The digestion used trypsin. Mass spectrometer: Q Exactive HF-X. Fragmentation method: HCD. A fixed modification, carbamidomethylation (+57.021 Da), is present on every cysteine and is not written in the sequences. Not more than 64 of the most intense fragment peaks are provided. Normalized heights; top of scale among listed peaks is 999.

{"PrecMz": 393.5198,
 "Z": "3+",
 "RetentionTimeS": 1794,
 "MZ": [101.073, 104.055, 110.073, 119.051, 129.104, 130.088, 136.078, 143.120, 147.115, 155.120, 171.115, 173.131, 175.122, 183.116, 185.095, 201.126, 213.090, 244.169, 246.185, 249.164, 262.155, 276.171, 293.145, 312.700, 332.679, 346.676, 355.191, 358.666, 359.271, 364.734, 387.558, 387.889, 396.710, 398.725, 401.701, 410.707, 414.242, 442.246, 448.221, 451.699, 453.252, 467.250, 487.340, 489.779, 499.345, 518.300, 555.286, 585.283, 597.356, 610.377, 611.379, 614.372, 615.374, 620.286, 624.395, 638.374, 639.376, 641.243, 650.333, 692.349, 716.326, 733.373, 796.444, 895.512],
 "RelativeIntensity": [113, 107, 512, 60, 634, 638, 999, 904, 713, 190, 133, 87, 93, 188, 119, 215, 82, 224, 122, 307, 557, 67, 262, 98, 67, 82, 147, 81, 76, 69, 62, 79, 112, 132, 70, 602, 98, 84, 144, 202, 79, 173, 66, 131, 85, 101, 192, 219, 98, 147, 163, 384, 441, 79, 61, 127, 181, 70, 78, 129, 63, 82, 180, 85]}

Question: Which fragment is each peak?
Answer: y1 = 175.122, y2 = 262.155, y4 = 448.221, y5 = 585.283, y5++ = 293.145, y6 = 716.326, y6++ = 358.666, y8++ = 451.699, a2 = 249.164, immonium M = 104.055, immonium H = 110.073, immonium Y = 136.078

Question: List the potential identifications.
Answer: YIDAMHADSR
Reliability: near certain

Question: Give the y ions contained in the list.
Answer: y1, y2, y4, y5, y6 and y8.